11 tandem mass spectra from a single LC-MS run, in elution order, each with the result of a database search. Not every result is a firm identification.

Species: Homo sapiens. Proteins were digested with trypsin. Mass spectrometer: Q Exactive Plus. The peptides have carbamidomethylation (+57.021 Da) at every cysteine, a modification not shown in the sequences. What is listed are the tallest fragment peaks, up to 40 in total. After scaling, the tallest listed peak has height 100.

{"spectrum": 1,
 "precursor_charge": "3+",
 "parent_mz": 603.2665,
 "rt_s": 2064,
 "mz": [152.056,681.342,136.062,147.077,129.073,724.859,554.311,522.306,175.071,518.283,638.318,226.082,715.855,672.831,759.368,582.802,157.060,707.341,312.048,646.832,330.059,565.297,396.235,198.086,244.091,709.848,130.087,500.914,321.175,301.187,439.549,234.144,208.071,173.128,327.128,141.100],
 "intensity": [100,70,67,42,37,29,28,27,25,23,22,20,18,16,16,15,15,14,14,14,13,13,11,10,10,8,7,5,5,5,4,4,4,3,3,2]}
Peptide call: SSSSS[Phospho]QESLNRPFSSK
Estimated confidence: very likely
Not ruled out: SSSS[Phospho]SQESLNRPFSSK (long shot)
Error: -0.5 ppm
Matched intensity: 41%
Backbone bonds with an ion: 7 of 15
Order taken from the database: S3-S5, S8-R11, P12-F13, S15-K16
Ions assigned (best match):
- 130.087: y1-NH3+
- 147.077: a2+
- 157.060: b2-H2O+
- 175.071: b2+
- 234.144: y2+
- 244.091: b3-H2O+
- 321.175: y3+
- 518.283: y9++
- 565.297: y5+
- 582.802: y10++
- 638.318: y11-NH3++
- 646.832: y11++
- 681.342: y12-H3PO4++
- 724.859: y13-H3PO4++

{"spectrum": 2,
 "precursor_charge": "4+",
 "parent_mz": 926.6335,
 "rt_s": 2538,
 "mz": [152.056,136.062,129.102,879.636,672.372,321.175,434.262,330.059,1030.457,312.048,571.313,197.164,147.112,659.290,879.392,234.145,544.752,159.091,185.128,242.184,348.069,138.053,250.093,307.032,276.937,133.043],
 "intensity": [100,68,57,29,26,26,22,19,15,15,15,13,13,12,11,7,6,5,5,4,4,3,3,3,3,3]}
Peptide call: KIALESEGRPEEQM[Oxidation]ESDNCS[Phospho]GGDDDWTHLSSK
Estimated confidence: toss-up
Not ruled out: KIALESEGRPEEQM[Oxidation]ES[Phospho]DNCSGGDDDWTHLSSK (long shot); KIALES[Phospho]EGRPEEQM[Oxidation]ESDNCSGGDDDWTHLSSK (long shot)
Ions assigned (best match):
- 129.102: y1-H2O+
- 133.043: imm C(cam)
- 147.112: y1+
- 159.091: imm W
- 234.145: y2+
- 242.184: b2+
- 321.175: y3+
- 434.262: y4+
- 544.752: y9++
- 571.313: y5+
- 659.290: y12++
- 672.372: y6+
- 1030.457: b18++

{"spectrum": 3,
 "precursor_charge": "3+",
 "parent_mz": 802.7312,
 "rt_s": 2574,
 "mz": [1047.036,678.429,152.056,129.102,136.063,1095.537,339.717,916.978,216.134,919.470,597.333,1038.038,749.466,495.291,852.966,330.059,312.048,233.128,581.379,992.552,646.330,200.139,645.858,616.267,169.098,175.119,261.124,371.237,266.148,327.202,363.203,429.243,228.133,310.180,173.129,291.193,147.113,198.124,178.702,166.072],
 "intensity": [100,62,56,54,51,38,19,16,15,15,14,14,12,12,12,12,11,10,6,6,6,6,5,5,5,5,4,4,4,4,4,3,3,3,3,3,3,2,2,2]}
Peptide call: SKPYEGSQRNST[Phospho]ELAPPLPVR
Estimated confidence: toss-up
Not ruled out: SKPYEGSQRNS[Phospho]TELAPPLPVR (long shot); SKPYEGS[Phospho]QRNSTELAPPLPVR (long shot)
Ions assigned (best match):
- 169.098: int. AP
- 175.119: y1+
- 198.124: b2-H2O+
- 216.134: b2+
- 233.128: int. PY-CO
- 261.124: int. PY
- 266.148: int. APP
- 291.193: y5++
- 339.717: y6++
- 371.237: y3+
- 581.379: y5+
- 678.429: y6+
- 749.466: y7+
- 916.978: y17-H3PO4++
- 1047.036: y19-H3PO4++

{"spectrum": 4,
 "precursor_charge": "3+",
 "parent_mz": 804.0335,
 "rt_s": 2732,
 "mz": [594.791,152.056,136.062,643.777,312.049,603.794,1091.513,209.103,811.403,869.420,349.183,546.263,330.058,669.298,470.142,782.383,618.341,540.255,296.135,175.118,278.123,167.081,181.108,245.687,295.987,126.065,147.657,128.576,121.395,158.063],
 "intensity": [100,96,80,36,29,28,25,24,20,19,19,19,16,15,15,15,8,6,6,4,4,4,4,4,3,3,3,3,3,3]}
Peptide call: AHSLMELSPSAPPGGS[Phospho]PHLDSSR
Estimated confidence: near certain
Error: +0.1 ppm
Matched intensity: 52%
Backbone bonds with an ion: 10 of 22
Order taken from the database: A1-H2, L4-M5, P9-A11, P12-S16, P17-D20
Ions assigned:
- 175.118: y1+
- 181.108: a2+
- 209.103: b2+
- 278.123: b3-H2O+
- 296.135: b3+
- 349.183: y3+
- 540.255: b5+
- 546.263: y11-H3PO4++
- 594.791: y12-H3PO4++
- 643.777: y12++
- 669.298: b6+
- 782.383: b7+
- 811.403: y7+
- 869.420: b8+
- 1091.513: y11-H3PO4+

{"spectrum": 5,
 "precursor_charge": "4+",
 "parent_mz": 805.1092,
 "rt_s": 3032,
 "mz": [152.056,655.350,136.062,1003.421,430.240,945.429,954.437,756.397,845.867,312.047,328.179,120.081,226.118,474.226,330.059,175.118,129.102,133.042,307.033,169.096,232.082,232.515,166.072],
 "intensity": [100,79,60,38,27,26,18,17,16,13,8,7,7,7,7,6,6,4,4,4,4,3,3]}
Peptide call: RAELGS[Phospho]WSSQEHLEWEPACQTPQPSAR
Estimated confidence: long shot
Not ruled out: RAELGSWS[Phospho]SQEHLEWEPACQTPQPSAR (long shot); RAELGSWSS[Phospho]QEHLEWEPACQTPQPSAR (long shot)
Ions assigned (best match):
- 133.042: imm C(cam)
- 169.096: int. PA
- 175.118: y1+
- 226.118: int. PQ
- 328.179: y6++
- 430.240: y4+
- 655.350: y6+
- 756.397: y7+
- 845.867: b14++
- 945.429: y16-NH3++
- 954.437: b16-H3PO4++
- 1003.421: b16++

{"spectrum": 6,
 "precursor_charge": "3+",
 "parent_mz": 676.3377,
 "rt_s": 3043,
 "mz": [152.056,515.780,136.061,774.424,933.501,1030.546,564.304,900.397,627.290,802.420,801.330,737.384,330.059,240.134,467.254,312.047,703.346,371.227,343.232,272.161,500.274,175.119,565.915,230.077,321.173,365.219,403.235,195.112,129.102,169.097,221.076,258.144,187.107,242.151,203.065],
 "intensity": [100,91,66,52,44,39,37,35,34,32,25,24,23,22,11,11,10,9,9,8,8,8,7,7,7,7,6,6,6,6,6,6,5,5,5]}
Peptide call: ARVS[Phospho]SGYVPPPVATPFSSK
Estimated confidence: toss-up
Not ruled out: ARVSS[Phospho]GYVPPPVATPFSSK (toss-up)
Ions assigned (best match):
- 129.102: y1-H2O+
- 195.112: int. PP
- 272.161: int. VAT
- 321.173: y3+
- 365.219: int. PPVA
- 467.254: y9++
- 515.780: y10++
- 564.304: y11++
- 703.346: b7-H3PO4+
- 737.384: y7+
- 801.330: b7+
- 802.420: b8-H3PO4+
- 900.397: b8+
- 933.501: y9+
- 1030.546: y10+

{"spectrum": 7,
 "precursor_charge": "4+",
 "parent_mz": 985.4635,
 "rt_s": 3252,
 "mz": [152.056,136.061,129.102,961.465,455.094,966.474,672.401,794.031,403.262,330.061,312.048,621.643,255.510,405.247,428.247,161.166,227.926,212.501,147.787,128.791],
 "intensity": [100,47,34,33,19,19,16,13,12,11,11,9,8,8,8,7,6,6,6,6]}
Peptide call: KEGITGPPADSSKPIGPDDAIDALSSDFTCGS[Phospho]PTAAGKK
Estimated confidence: long shot
Not ruled out: KEGITGPPADSSKPIGPDDAIDALSS[Phospho]DFTCGSPTAAGKK (long shot); KEGITGPPADSSKPIGPDDAIDALS[Phospho]SDFTCGSPTAAGKK (long shot); KEGITGPPADSS[Phospho]KPIGPDDAIDALSSDFTCGSPTAAGKK (long shot)
Ions assigned (best match):
- 129.102: y1-H2O+
- 403.262: y4+
- 428.247: b4+
- 621.643: b19+++
- 672.401: y7+
- 966.474: b10+

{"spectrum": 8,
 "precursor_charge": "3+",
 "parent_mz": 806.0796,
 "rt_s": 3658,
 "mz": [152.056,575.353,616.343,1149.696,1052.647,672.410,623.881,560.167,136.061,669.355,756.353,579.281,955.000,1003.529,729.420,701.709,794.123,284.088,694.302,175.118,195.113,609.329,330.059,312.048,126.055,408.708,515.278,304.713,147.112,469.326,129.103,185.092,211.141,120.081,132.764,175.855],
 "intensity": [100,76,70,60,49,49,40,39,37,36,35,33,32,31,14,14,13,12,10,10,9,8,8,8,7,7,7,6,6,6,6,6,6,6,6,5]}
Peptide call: S[Phospho]PSDPSHVSVPPPPLLLPAATTR
Estimated confidence: long shot
Not ruled out: SPSDPSHVS[Phospho]VPPPPLLLPAATTR (long shot); SPS[Phospho]DPSHVSVPPPPLLLPAATTR (long shot); SPSDPS[Phospho]HVSVPPPPLLLPAATTR (long shot)
Ions assigned (best match):
- 175.118: y1+
- 185.092: int. PS
- 195.113: int. PP
- 575.353: y11++
- 616.343: y6+
- 623.881: y12++
- 672.410: y13++
- 729.420: y7+
- 1052.647: y10+
- 1149.696: y11+

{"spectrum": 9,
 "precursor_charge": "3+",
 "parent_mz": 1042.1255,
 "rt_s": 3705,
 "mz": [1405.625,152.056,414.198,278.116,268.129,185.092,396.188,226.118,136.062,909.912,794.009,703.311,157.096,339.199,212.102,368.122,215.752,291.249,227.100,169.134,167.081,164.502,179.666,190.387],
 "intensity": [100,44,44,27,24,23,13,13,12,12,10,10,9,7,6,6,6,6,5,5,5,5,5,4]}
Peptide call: SLS[Phospho]PSPESSASPVPSTQPQLTEGSHFMCV
Estimated confidence: long shot
Not ruled out: S[Phospho]LSPSPESSASPVPSTQPQLTEGSHFMCV (long shot); SLSPS[Phospho]PESSASPVPSTQPQLTEGSHFMCV (long shot); SLSPSPESSAS[Phospho]PVPSTQPQLTEGSHFMCV (long shot)
Ions assigned (best match):
- 278.116: y2+
- 368.122: b3+
- 414.198: int. PSTQ
- 703.311: y12++
- 909.912: y16++
- 1405.625: y12+

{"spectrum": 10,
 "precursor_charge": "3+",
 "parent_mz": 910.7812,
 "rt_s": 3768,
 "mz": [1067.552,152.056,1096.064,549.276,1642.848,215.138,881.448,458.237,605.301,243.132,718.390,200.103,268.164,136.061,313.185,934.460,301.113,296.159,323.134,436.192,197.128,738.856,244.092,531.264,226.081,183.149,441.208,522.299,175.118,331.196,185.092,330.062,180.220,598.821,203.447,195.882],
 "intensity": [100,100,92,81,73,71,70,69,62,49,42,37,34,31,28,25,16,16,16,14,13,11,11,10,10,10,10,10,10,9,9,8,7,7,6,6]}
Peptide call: ELAQPSGGHLPQAS[Phospho]PISVYLFPGER
Estimated confidence: very likely
Not ruled out: ELAQPS[Phospho]GGHLPQASPISVYLFPGER (long shot)
Error: +0.1 ppm
Matched intensity: 71%
Backbone bonds with an ion: 7 of 24
Order taken from the database: E1-L2, A3-I16, S17-V18, P22-E24
Ions assigned (best match):
- 175.118: y1+
- 185.092: int. PS
- 200.103: int. AQ
- 215.138: a2+
- 243.132: b2+
- 296.159: b3-H2O+
- 313.185: int. LAQ
- 436.192: int. PSGGH
- 441.208: y4-NH3+
- 458.237: y4+
- 549.276: int. PSGGHL
- 605.301: y5+
- 718.390: y6+
- 881.448: y7+
- 1067.552: y9+
- 1096.064: y21-H3PO4++
- 1642.848: y15-H3PO4+

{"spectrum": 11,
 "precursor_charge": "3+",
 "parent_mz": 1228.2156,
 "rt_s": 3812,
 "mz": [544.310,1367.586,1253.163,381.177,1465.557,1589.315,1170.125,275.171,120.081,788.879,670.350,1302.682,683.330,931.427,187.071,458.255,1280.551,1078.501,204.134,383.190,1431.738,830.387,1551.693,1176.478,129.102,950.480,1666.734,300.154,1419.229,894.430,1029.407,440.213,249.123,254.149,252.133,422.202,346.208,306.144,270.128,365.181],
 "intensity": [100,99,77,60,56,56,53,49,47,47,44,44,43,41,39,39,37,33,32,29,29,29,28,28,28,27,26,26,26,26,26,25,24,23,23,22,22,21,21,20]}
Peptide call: EGITGPPADSSKPIGPDDAIDALSSDFTCGS[Phospho]PTAAGK
Estimated confidence: very likely
Error: -3.9 ppm
Matched intensity: 64%
Backbone bonds with an ion: 9 of 36
Order taken from the database: E1-G2, T4-L23, S24-D26, T28-S31, P32-T33, G36-K37
Ions assigned:
- 120.081: imm F
- 129.102: y1-H2O+
- 187.071: b2+
- 204.134: y2+
- 249.123: int. FT
- 252.133: int. GPP
- 275.171: y3+
- 300.154: b3+
- 346.208: y4+
- 381.177: int. PPAD
- 383.190: b4-H2O+
- 440.213: b5-H2O+
- 544.310: y6+
- 670.350: y8-H3PO4+
- 830.387: y9-H3PO4+
- 894.430: b19-H2O++
- 931.427: y10-H3PO4+
- 1029.407: y10+
- 1078.501: y11-H3PO4+
- 1176.478: y11+
- 1280.551: y13-H3PO4+
- 1367.586: y14-H3PO4+
- 1465.557: y14+
- 1551.693: y16-H3PO4+
- 1666.734: y17-H3PO4+